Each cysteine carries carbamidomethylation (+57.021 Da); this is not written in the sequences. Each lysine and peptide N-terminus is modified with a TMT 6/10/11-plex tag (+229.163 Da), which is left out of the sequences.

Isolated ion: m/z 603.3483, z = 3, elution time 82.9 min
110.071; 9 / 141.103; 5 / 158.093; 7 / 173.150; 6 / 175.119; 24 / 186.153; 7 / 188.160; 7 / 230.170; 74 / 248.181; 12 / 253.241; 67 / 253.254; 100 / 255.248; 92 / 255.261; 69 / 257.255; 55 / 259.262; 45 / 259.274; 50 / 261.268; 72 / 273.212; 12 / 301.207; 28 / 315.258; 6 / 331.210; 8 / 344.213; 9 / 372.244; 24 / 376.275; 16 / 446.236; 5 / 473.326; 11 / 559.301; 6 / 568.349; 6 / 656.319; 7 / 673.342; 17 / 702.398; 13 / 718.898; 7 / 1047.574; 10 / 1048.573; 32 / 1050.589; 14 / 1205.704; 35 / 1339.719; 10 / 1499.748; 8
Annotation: 175.119: y1, 559.301: y4, 673.342: y5, 1339.719: y9, 718.898: y10++, 301.207: b1, 372.244: b2, 568.349: b7++, 158.093: y1-NH3, 656.319: y5-NH3, 273.212: a1, 230.170: tag ion
Best hit: AAPPPKDNPWTR
How sure: 90%
Runners-up: none found
PTMs: only the fixed ones
Chemical formula: C77[13C]8H132N20[15N]2O21
Precursor error: +4.7 ppm
Explained intensity: 22%
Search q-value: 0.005
Protein's organism: Mytilus galloprovincialis
Observed mass: 1807.023 Da
Stretches of unproven order: P4-D7, P9-T11

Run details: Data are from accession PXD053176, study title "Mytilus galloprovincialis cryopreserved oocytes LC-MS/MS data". Species of origin: Mytilus galloprovincialis. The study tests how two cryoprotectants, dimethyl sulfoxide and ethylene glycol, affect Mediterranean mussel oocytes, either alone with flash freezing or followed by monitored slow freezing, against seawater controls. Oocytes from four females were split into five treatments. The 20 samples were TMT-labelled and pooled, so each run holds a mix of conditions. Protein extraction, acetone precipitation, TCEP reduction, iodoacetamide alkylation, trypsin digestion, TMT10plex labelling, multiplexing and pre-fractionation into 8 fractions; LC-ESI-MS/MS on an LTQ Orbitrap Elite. Sample details: material: oocytes; multiplexed conditions: seawater control, DMSO 1.5 M, ethylene glycol 1.5 M, each cryoprotectant with flash freezing or monitored slow freezing; fraction: 6. The protein sample was treated with trypsin for digestion. Measurements were performed with LTQ Orbitrap Elite as the instrument.